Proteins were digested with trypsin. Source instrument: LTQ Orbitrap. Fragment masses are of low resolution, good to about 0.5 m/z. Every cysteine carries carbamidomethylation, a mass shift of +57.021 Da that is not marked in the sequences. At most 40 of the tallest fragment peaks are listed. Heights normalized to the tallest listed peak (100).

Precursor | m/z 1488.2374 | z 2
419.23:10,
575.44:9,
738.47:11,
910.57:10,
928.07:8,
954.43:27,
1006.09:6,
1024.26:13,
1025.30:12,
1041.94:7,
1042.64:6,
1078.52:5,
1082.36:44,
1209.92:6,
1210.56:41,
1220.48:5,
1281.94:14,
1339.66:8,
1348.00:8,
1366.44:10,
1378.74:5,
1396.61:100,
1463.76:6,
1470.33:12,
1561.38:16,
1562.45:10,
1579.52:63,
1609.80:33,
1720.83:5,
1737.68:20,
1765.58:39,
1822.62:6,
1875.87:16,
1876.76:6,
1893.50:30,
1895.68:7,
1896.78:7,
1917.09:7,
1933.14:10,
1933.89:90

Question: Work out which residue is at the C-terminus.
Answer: Arginine, symbol R.

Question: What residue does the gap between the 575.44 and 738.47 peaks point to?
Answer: Observed 163.03, residue mass 163.06, matched to tyrosine (Y).

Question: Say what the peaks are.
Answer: y3 +PFR = 419.23; y5 +GV = 575.44; y6 +Y = 738.47; y8 +SE = 954.43; y10 +GA = 1082.36; y12 +GA = 1210.56; y13 +E = 1339.66; y14 +G = 1396.61; y16 +NV = 1609.80; y17 +Q = 1737.68; y19 +PV = 1933.89; y24^2 = 1281.94; b9 = 1042.64; b12 +PVQ = 1366.44; b14 +NV = 1579.52; b16 +GE = 1765.58; b17 +G = 1822.62; y14-H2O = 1378.74; y17-NH3 = 1720.83; b11-H2O = 1220.48; b13-NH3 = 1463.76; b18-H2O = 1875.87; b9-H2O or y20^2 = 1024.26

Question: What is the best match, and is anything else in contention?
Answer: SLLVWDLTNPVQNVGEGAGASEYGVPFR
Match confidence: 99%